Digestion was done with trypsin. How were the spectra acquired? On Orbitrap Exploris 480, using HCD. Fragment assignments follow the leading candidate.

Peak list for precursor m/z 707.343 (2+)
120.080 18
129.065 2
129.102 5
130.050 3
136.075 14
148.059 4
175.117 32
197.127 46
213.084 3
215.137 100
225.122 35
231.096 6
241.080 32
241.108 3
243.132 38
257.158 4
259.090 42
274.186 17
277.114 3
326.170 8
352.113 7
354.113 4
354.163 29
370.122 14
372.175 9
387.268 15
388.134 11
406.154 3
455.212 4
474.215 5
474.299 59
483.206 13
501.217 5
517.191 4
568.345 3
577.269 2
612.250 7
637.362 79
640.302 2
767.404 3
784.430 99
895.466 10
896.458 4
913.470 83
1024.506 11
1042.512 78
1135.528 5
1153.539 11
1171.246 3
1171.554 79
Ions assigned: y(1)+ +R = 175.12 | y(2)+ +V = 274.19 | y(3)+ +L = 387.27 | y(4)+ +S = 474.30 | y(5)+ +Y = 637.36 | y(6)+ +F = 784.43 | y(7)+ +E = 913.47 | y(8)+ +E = 1042.51 | y(9)+ +E = 1171.55 | b(2)+ +EL = 243.13 | b(3)+ +E = 372.18 | b(4)+ +E = 501.22 | y(2)-NH3+ = 257.16 | y(6)-NH3+ = 767.40 | y(7)-H2O+ = 895.47 | y(8)-H2O+ = 1024.51 | y(9)-H2O+ = 1153.54 | y(9)-H2O++ = 577.27 | b(2)-H2O+ = 225.12 | b(3)-H2O+ = 354.16 | b(4)-H2O+ = 483.21 | b(5)-H2O+ = 612.25 | a(2)+ = 215.14 | internal EE-CO = 231.10 | internal EE-H2O = 241.08 | internal EE = 259.09 | internal EF = 277.11 | internal EEE-H2O = 370.12 | internal EEE = 388.13 | immonium F = 120.08 | immonium Y = 136.08
First choice: ELEEEFYSLVR, 90%
Modified residues: none; Formula: C64H96N14O22; Share of listed intensity explained: 89%; Bonds covered: 9 of 10; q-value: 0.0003; Measured neutral mass: 1412.671 Da